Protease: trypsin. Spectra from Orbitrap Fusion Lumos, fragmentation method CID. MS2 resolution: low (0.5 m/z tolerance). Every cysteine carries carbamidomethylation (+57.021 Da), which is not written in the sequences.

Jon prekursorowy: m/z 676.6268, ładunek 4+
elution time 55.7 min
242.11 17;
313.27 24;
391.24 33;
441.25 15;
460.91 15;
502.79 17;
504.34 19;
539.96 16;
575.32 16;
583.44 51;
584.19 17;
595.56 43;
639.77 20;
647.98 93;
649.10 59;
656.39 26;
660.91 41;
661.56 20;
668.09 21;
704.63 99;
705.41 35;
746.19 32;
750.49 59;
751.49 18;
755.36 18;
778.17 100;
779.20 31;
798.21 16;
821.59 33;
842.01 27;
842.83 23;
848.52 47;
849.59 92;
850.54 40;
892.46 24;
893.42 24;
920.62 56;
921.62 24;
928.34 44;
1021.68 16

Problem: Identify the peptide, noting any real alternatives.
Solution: LQAKPVIVATQM[Oxidation]LESMIHAPRPTR [very strong, 99%]

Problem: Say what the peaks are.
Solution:
778.17: y13^2
704.63: y12^2
647.98: y11^2
849.59: b8
750.49: b7
920.62: b9
583.44: y10^2
928.34: y16^2
595.56: y15^3
850.54: b8 M+1
821.59: y22^3 or a8
842.01: y14^2
892.46: y15^2
313.27: b3
921.62: b9 M+1
755.36: y20^3
751.49: b7 M+1
242.11: b2
1021.68: b10
539.96: y9^2
575.32: b11^2
441.25: b4
460.91: b9^2

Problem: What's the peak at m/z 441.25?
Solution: The signal at m/z 441.25 corresponds to b4, namely the first 4 residues (LQAK), charge 1+.

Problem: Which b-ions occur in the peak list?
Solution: b2, b3, b4, b7, b8, b9, b10 and b11.

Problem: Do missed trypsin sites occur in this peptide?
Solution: No site was missed.